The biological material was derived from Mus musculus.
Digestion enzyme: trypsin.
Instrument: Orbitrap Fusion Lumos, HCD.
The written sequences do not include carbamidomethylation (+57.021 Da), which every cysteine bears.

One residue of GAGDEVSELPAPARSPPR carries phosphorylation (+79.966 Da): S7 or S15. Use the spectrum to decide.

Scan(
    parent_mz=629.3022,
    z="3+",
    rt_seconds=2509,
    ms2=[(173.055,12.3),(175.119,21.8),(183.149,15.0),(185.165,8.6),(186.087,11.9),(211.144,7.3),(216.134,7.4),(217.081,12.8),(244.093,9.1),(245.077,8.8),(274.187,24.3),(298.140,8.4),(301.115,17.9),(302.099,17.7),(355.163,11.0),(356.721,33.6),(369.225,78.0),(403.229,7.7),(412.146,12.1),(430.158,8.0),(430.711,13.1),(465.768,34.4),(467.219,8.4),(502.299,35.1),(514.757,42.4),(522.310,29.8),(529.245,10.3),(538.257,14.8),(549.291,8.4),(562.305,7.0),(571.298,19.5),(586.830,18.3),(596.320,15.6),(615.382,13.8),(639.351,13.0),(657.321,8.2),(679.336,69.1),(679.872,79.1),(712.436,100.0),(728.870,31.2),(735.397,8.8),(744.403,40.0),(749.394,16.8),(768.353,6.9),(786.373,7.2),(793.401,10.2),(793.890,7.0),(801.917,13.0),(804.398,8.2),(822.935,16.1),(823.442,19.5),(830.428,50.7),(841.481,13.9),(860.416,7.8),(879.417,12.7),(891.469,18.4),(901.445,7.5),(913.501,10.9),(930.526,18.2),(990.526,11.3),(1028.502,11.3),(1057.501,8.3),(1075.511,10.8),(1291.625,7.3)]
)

The answer is S15, corresponding to GAGDEVSELPAPARS(ph)PPR. The assignment to S15 agrees with y7++ at 430.711, y9++ at 514.757 and y10++ at 571.298, while the assignment to S7 does not.

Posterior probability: 99%
Annotation: y1+ (175.12), y3+ (369.23), y7+ (860.42), y7++ (430.71), y9+ (1028.50), y9++ (514.76), y10++ (571.30), y12++ (679.34), y13++ (728.87), y16++ (879.42), b3+ (186.09), b4+ (301.12), b5+ (430.16), y9-H3PO4+ (930.53), y9-H3PO4++ (465.77), y10-H3PO4++ (522.31), y11-H3PO4++ (586.83), y14-H3PO4++ (744.40), y15-H3PO4++ (801.92), y16-H3PO4++ (830.43), b5-H2O+ (412.15), int. GD (173.06), int. LP-CO (183.15), int. LP (211.14), int. SE (217.08), int. AGD (244.09), int. DE (245.08), int. GDE (302.10)